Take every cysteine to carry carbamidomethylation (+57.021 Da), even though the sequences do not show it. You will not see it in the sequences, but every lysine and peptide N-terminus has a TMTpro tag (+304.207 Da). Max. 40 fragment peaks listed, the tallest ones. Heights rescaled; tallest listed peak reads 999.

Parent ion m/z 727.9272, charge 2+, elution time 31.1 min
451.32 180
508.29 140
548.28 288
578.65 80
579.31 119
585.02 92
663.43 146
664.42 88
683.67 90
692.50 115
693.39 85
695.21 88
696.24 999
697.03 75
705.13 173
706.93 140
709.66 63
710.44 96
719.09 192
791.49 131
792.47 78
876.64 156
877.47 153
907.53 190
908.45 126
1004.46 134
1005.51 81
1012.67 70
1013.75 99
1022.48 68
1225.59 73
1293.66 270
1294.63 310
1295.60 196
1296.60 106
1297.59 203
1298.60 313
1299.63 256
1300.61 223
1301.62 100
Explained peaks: y1 +K at 451.32, y2 +Q at 579.31, y3 +L at 692.50, y5 +SQ at 907.53, y6 +D at 1022.48, b2 +QD at 548.28, b6 at 1004.46, prec-H2O²⁺ at 719.09, y5 iso1 at 908.45
Call: QDSQLQK (leaning, 75%) / ENTNLQK (doubtful, 20%)
Observed mass: 1453.840 Da

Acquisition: The sample was obtained from Homo sapiens. The proteins underwent trypsin digestion. Fragmentation: CID; instrument: Orbitrap Eclipse. The fragment scans are low resolution (about ±0.5 m/z).